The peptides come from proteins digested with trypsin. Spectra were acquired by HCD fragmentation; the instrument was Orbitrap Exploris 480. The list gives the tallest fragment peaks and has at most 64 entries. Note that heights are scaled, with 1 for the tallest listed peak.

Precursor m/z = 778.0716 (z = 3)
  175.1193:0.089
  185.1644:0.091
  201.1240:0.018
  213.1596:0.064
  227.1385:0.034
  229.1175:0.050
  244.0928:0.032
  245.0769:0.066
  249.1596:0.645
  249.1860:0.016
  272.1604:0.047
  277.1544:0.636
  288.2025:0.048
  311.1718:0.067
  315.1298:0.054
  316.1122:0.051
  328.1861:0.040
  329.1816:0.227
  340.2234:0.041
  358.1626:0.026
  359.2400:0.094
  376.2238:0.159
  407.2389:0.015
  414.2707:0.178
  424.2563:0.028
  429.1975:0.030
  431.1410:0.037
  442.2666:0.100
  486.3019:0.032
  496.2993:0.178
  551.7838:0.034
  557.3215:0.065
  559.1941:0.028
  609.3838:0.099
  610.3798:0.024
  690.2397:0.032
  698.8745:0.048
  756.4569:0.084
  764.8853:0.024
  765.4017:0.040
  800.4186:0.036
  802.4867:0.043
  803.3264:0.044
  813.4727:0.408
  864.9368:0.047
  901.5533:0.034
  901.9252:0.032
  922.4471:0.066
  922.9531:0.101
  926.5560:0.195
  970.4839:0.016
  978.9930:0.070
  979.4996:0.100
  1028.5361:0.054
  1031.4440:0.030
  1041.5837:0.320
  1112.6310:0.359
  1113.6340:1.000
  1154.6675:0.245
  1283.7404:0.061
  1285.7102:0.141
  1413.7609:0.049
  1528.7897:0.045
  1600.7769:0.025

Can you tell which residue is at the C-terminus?
Arginine, i.e. R.

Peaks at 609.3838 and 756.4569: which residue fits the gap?
Measured gap 147.0731 versus residue mass 147.0684: a match to phenylalanine (F).

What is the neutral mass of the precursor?
Taking the proton mass 1.00728 off the m/z and then multiplying by 3 gives 2331.193 Da.

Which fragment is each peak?
- 175.1193: y1 +R
- 288.2025: y2 +L
- 359.2400: y3 +A
- 496.2993: y4 +H
- 609.3838: y5 +I
- 756.4569: y6 +F
- 813.4727: y7 +G
- 407.2389: y7++
- 926.5560: y8 +I
- 1041.5837: y9 +D
- 1154.6675: y10 +L
- 1285.7102: y11 +M
- 1413.7609: y12 +Q
- 1528.7897: y13 +D
- 800.4186: y14++ +A
- 864.9368: y15++ +E
- 922.4471: y16++ +D
- 978.9930: y17++ +L
- 1028.5361: y18++ +V
- 277.1544: b2 +YL
- 376.2238: b3 +V
- 698.8745: y12-NH3++
- 970.4839: y17-NH3++
- 249.1596: a2
- 185.1644: internal LV-CO
- 201.1240: internal LD-CO
- 213.1596: internal LV
- 229.1175: internal LD
- 244.0928: internal DQ
- 245.0769: internal DE
- 315.1298: internal ADQ
- 316.1122: internal DEA
- 328.1861: internal VLD
- 358.1626: internal LDE
- 429.1975: internal LDEA
- 431.1410: internal DEAD
- 922.9531: y16++ isotope
- 979.4996: y17++ isotope

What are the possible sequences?
YLVLDEADQMLDIGFIHALR
Probability correct: 99%
Likely also present: TGLGIPDVLEAIVTR/2 at m/z 777.45, with b3 272.1604, b4 329.1816, b5 442.2666, y10 1112.6310